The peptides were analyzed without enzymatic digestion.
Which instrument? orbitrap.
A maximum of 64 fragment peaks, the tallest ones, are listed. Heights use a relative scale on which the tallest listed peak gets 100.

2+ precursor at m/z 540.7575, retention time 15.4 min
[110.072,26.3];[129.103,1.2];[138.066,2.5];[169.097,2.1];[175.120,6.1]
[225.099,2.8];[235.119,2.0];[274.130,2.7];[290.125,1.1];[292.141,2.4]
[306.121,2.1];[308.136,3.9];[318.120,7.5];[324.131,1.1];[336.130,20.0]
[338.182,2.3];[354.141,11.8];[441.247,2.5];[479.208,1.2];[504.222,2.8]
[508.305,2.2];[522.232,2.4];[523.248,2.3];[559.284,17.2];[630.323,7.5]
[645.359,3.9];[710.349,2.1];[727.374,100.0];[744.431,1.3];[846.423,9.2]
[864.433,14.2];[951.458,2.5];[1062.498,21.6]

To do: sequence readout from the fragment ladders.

Precursor at m/z 540.7575 and 2+, hence neutral mass 1079.500 Da.

Series: y; read from: C-terminus; start: water plus a proton (19.018):
y1 175.120: +156.102 = R
y? 559.284: +384.164 = an unread stretch
y? 630.323: +71.039 = A
y? 727.374: +97.051 = P
y? 864.433: +137.059 = H
y? 951.458: +87.025 = S
From the last y ion to the intact peptide (MH+): 129.05 = E

The b ions, taken from the N-terminus, build up from a proton (1.007):
b? 354.141: +353.134 = an unread stretch
b? 522.232: +168.091 = a gap, perhaps A + P

That gives ESHPA{384.164}R; these steps do not settle the rest.

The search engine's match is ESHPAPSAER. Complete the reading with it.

384.164 Da is PSAE, whose residues add up to 384.164.
Its calculated mass is 1079.500 Da, and the precursor gives 1079.500.

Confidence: 99%
Peak assignments: y1 (175.120); y5 (559.284); y6 (630.323); y7 (727.374); y8 (864.433); y9 (951.458); b3 (354.141); b5 (522.232); y7-NH3 (710.349); y8-H2O (846.423); b3-H2O (336.130); b5-H2O (504.222); int. PA (169.097); int. SH (225.099); int. HP (235.119); imm. H (110.072)